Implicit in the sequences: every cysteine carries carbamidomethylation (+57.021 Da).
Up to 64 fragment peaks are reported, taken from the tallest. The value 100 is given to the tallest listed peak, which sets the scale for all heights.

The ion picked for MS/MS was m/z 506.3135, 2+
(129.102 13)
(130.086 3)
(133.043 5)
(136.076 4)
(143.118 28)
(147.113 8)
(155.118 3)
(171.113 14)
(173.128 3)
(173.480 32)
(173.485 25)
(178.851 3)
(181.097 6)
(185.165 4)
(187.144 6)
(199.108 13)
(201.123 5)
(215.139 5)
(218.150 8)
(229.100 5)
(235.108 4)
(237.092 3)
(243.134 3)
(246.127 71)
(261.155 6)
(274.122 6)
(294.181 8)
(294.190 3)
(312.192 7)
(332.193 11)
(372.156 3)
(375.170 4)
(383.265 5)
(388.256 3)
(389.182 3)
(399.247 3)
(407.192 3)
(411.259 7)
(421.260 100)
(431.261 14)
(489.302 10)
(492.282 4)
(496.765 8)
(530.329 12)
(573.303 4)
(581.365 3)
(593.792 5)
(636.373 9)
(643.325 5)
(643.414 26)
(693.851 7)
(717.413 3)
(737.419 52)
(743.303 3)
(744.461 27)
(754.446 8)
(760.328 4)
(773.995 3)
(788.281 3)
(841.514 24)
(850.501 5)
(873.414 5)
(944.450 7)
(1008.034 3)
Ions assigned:
- y1 +K, 147.113
- y2 +N, 261.155
- y3 +A, 332.193
- y4 +V, 431.261
- y5 +V, 530.329
- y6 +L, 643.414
- y7 +T, 744.461
- y8 +P, 841.514
- y8^2, 421.260
- b2 +GI, 171.113
- b6, 581.365
- y1-H2O, 129.102
- y1-NH3, 130.086
- a2, 143.118
- internal IPT-H2O, 294.181
- internal IPT, 312.192
- internal LVVA, 383.265
- internal PTLV, 411.259
ID: GIPTLVVANK (99%)
Modified residues: none
Theoretical neutral mass: 1010.6124 Da
Explained intensity: 45%
Backbone bonds with an ion: 8 of 9
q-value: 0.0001
Source protein: Uncharacterized protein (CHLRE_17g722350v5, A8J6H1)
Taxon: Chlamydomonas reinhardtii

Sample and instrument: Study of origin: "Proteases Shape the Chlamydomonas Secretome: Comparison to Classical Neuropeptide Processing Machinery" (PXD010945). Sample origin: Chlamydomonas reinhardtii. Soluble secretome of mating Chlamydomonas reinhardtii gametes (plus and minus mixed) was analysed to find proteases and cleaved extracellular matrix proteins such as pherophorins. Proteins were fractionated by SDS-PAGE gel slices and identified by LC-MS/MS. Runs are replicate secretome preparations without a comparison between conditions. enzyme=trypsin. The spectra come from Orbitrap Fusion, and fragmentation was by HCD.